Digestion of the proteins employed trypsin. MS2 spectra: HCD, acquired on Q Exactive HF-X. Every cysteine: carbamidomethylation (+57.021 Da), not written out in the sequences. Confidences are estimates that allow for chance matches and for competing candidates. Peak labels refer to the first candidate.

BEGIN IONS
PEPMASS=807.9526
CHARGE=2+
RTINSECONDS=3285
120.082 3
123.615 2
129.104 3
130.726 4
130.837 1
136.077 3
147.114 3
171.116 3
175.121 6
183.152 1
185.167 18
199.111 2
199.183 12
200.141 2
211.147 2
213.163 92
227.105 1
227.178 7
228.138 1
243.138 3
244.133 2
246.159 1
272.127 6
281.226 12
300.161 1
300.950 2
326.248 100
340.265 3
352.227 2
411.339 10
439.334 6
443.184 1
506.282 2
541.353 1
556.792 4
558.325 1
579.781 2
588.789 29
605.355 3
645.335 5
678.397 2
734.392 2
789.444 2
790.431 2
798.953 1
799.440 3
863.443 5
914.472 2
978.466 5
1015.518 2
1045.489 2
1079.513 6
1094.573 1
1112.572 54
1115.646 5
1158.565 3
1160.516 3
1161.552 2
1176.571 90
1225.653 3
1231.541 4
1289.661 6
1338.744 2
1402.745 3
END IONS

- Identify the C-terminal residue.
  R = arginine.

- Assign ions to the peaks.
  - y1 +R, 175.121
- y2 +A, 246.159
- y4 +M(ox)I, 506.282
- y5 +V, 605.355
- y6 +E, 734.392
- y7 +E, 863.443
- y8 +D, 978.466
- y9 +T, 1079.513
- y10 +P, 1176.571
- y10^2+, 588.789
- y11 +I, 1289.661
- y11^2+, 645.335
- y12 +L, 1402.745
- b2 +VL, 213.163
- b3 +L, 326.248
- b4 +I, 439.334
- y5-CH4SO, 541.353
- y8-CH4SO, 914.472
- y9-CH4SO, 1015.518
- y10-CH4SO, 1112.572
- y10-H2O, 1158.565
- y10-CH4SO^2+, 556.792
- y10-H2O^2+, 579.781
- y11-CH4SO, 1225.653
- y12-CH4SO, 1338.744
- a2, 185.167
- a4, 411.339
- prec-H2O^2+, 798.953
- prec-NH3^2+, 799.440
- int(PT-CO), 171.116
- int(IP-CO), 183.152
- int(PT), 199.111
- int(LL-CO), 199.183
- int(IP), 211.147
- int(LL), 227.178
- int(LLI), 340.265
- int(PTDE), 443.184

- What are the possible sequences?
  VLLIPTDEEVM(ox)IAR
Reliability: 0.99